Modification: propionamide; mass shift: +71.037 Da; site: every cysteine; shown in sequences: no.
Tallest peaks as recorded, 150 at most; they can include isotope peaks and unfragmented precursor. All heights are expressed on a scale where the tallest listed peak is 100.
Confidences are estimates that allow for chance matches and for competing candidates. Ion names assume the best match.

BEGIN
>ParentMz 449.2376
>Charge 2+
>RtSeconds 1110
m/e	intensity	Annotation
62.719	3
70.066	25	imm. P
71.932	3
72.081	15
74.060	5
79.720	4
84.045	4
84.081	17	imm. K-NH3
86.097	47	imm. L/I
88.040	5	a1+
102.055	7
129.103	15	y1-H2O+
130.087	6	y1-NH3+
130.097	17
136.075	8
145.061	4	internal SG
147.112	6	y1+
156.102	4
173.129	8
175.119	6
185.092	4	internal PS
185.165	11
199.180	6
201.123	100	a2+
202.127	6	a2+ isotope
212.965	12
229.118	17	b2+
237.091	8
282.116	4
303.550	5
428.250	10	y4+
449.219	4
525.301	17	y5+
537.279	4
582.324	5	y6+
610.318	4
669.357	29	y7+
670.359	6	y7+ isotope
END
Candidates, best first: {"DISGPPPSK": "confident, 99%"}
PTMs: none; Formula: C39H64N10O14; Calculated mass: 896.4603 Da; Precursor mass error: +0.3 ppm; Share of listed intensity explained: 69%; Cleavages seen: 5 of 8; Source protein: Methylthioribulose-1-phosphate dehydratase (APIP, Q0VCJ2); Position in protein: 82-90; Taxon: Bos taurus; Precursor neutral mass: 896.461 Da

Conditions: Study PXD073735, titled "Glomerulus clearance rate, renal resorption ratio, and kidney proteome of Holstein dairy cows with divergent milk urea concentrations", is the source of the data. The sample comes from Bos taurus. Sample details: strain: German Holstein; material: kidney cortex and medulla; medium: total mixed ration, 15% crude protein. The protease used was trypsin. Note that the instrument was Q Exactive HF.